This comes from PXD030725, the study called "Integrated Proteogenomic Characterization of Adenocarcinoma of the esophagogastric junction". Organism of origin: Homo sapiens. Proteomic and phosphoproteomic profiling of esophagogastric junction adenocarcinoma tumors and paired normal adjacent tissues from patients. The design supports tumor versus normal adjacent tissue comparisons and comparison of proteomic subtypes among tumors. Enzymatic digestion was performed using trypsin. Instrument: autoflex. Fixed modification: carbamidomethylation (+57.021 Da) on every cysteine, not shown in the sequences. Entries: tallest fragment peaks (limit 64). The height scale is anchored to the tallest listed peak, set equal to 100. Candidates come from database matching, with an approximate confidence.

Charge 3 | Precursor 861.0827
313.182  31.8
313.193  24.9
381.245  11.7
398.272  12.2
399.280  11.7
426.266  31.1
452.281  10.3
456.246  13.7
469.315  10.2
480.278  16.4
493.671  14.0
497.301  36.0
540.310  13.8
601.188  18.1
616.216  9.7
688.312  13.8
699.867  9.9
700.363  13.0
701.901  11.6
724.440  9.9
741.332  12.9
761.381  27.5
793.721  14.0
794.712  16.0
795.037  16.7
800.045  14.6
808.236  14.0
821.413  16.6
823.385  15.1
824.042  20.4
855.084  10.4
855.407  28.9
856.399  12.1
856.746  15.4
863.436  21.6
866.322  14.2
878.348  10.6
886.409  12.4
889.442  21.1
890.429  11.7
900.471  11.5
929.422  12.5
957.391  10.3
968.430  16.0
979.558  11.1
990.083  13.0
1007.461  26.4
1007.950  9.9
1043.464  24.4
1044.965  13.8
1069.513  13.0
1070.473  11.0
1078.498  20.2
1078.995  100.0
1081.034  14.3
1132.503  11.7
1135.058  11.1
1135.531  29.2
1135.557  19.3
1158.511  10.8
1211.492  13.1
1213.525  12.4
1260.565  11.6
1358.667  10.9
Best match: LAQIAAENEEDEHSVNYKPPAQK, 0.65; or something else, 0.35
Neutral mass: 2580.226 Da
Matched peaks:
313.182  31.8 b3
313.193  24.9 ?
381.245  11.7 ?
398.272  12.2 a4
399.280  11.7 ?
426.266  31.1 b4
452.281  10.3 ?
456.246  13.7 ?
469.315  10.2 a5
480.278  16.4 b5-NH3
493.671  14.0 ?
497.301  36.0 b5
540.310  13.8 y5
601.188  18.1 ?
616.216  9.7 ?
688.312  13.8 ?
699.867  9.9 ?
700.363  13.0 ?
701.901  11.6 ?
724.440  9.9 ?
741.332  12.9 ?
761.381  27.5 ?
793.721  14.0 ?
794.712  16.0 ?
795.037  16.7 ?
800.045  14.6 ?
808.236  14.0 ?
821.413  16.6 y14^2
823.385  15.1 ?
824.042  20.4 ?
855.084  10.4 precursor-H2O^3
855.407  28.9 precursor-NH3^3
856.399  12.1 ?
856.746  15.4 ?
863.436  21.6 ?
866.322  14.2 ?
878.348  10.6 ?
886.409  12.4 ?
889.442  21.1 ?
890.429  11.7 ?
900.471  11.5 ?
929.422  12.5 ?
957.391  10.3 ?
968.430  16.0 ?
979.558  11.1 ?
990.083  13.0 ?
1007.461  26.4 y17^2
1007.950  9.9 ?
1043.464  24.4 ?
1044.965  13.8 ?
1069.513  13.0 b10
1070.473  11.0 ?
1078.498  20.2 y19^2
1078.995  100.0 ?
1081.034  14.3 ?
1132.503  11.7 ?
1135.058  11.1 y20^2
1135.531  29.2 ?
1135.557  19.3 y20^2 iso1
1158.511  10.8 ?
1211.492  13.1 ?
1213.525  12.4 ?
1260.565  11.6 ?
1358.667  10.9 ?